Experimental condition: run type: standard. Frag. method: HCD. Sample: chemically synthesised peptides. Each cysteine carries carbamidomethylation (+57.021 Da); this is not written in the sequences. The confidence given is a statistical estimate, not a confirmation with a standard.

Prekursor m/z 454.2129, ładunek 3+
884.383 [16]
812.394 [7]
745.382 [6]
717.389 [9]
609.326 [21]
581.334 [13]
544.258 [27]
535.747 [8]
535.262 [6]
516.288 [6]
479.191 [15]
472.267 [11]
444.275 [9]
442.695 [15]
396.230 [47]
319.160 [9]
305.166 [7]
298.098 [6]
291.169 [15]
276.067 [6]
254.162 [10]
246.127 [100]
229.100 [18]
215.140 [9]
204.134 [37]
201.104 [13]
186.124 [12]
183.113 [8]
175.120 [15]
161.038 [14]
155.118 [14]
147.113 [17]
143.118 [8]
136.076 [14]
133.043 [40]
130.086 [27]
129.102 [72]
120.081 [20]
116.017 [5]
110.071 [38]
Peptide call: CLPRAFHCDGK
Confidence: 0.99
Mods: only the fixed ones
Molecular formula: C57H89N19O16S2
Order taken from the database: C1-L2, P3-F6
Ions assigned: 147.113 y(1) +K, 204.134 y(2) +G, 319.160 y(3) +D, 479.191 y(4) +C, 544.258 y(9) 2+, 745.382 b(6), 129.102 y(1)-H2O, 130.086 y(1)-NH3, 186.124 y(2)-H2O, 535.747 y(9)-NH3 2+, 133.043 a(1), 246.127 a(2), 717.389 a(6), 254.162 internal PR, 276.067 internal CD, 298.098 internal HC, 472.267 internal PRAF, 609.326 internal PRAFH, 110.071 imm H, 120.081 imm F